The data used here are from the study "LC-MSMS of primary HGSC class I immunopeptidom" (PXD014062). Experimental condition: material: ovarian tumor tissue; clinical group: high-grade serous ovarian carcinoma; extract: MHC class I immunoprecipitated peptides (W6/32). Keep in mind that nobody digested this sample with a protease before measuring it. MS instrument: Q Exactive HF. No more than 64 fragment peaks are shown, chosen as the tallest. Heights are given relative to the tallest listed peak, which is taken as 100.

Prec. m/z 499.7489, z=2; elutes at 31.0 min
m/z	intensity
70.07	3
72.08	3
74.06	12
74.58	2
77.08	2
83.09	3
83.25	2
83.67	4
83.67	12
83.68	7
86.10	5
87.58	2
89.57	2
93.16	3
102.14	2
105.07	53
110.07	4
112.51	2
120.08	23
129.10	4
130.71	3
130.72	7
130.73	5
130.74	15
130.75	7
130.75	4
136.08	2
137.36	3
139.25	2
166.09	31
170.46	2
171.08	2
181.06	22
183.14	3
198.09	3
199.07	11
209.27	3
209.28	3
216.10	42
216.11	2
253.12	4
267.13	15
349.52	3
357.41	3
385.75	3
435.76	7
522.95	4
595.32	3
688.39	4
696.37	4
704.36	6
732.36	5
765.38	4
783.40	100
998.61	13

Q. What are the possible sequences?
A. SQSTRTATF (0.99)

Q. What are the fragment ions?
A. [(783.40, "y7"), (216.10, "b2"), (166.09, "y1"), (120.08, "imm. F"), (267.13, "y2"), (74.06, "imm. T"), (199.07, "b2-NH3"), (732.36, "b7"), (765.38, "y7-H2O"), (696.37, "y6"), (595.32, "y5"), (198.09, "b2-H2O")]

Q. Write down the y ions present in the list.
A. y1, y2, y5, y6 and y7.

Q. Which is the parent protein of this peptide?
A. Polymerase delta-interacting protein 3 (POLDIP3, Q9BY77), residues 42 to 50.

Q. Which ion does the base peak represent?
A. m/z 783.40: y7, the last 7 residues (STRTATF), charge 1+.

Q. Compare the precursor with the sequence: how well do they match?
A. The m/z calculates to 499.7487, so the error is +0.4 ppm.